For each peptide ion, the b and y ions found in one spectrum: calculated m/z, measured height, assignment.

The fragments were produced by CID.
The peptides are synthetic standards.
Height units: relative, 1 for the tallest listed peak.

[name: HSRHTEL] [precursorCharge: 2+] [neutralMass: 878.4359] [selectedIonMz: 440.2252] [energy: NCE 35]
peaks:
(225.098) 0.100 "b2"
(362.192) 0.500 "y3"
(371.696) 0.050 "y6^2"
(374.678) 1.000 "b6^2"
(381.199) 0.050 "b3"
(499.251) 0.050 "y4"
(518.258) 0.200 "b4"
(655.352) 0.150 "y5"
(742.384) 0.250 "y6"

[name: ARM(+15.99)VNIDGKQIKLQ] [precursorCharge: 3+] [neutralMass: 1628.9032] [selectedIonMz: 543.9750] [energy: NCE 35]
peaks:
(260.160) 0.102 "y2"
(294.650) 0.017 "b5^2"
(379.250) 0.051 "y6^2"
(388.255) 0.102 "y3"
(407.761) 1.000 "y7^2"
(408.705) 0.068 "b7^2"
(465.274) 0.068 "y8^2"
(474.249) 0.068 "b4"
(501.340) 0.288 "y4"
(521.816) 0.051 "y9^2"
(565.293) 0.068 "b10^2"
(588.292) 0.102 "b5"
(621.835) 0.136 "b11^2"
(628.372) 0.034 "y11^2"
(629.398) 0.305 "y5"
(685.882) 0.254 "b12^2"
(701.376) 0.220 "b6"
(742.424) 0.593 "b13^2"
(757.493) 0.017 "y6"
(814.515) 0.051 "y7"
(816.403) 0.542 "b7"
(873.425) 0.085 "b8"
(929.541) 0.034 "y8"
(1001.520) 0.068 "b9"

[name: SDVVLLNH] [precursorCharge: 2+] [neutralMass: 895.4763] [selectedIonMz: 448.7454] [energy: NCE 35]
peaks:
(156.077) 0.020 "y1"
(203.066) 0.160 "b2"
(270.120) 0.160 "y2"
(302.135) 0.510 "b3"
(347.716) 0.170 "y6^2"
(383.204) 0.660 "y3"
(401.203) 0.450 "b4"
(496.288) 1.000 "y4"
(514.287) 0.390 "b5"
(595.356) 0.880 "y5"
(627.371) 0.150 "b6"
(694.425) 0.370 "y6"
(741.414) 0.010 "b7"